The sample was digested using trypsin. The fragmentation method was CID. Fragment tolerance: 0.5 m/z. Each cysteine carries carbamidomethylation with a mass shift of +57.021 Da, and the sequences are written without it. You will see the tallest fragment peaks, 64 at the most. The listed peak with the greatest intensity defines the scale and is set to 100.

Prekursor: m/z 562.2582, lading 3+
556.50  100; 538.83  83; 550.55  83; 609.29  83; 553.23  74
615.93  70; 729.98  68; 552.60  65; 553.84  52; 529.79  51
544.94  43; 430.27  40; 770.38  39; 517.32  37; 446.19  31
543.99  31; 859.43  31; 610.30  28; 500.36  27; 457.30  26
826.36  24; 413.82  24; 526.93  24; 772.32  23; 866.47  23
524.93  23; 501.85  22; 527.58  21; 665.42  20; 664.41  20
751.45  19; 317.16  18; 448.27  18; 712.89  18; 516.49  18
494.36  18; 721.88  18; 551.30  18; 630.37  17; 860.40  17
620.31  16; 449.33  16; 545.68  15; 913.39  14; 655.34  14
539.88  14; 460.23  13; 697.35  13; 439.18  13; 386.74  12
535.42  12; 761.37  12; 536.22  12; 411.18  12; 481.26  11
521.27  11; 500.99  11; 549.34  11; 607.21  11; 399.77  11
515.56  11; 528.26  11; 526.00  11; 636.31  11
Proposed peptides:
1) APHDLYESYYNANK (good, 90%)
Monoisotopic mass: 1683.7529 Da; Mass error: -0.1 ppm; Intensity explained: 32%; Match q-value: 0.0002; Precursor neutral mass: 1683.753 Da; Order taken from the database: A1-Y6, N11-A12, N13-K14
Explained peaks:
mz,ion
413.82,b7++
430.27,y7++
446.19,y4+
457.30,b8++
538.83,b9++ or y13+++
556.50,prec-H2O+++
609.29,y5+
610.30,y5+ iso1
620.31,b10++
697.35,b6+
712.89,b12++
772.32,y6+
826.36,b7+
859.43,y7+
860.40,y7+ iso1
913.39,b8+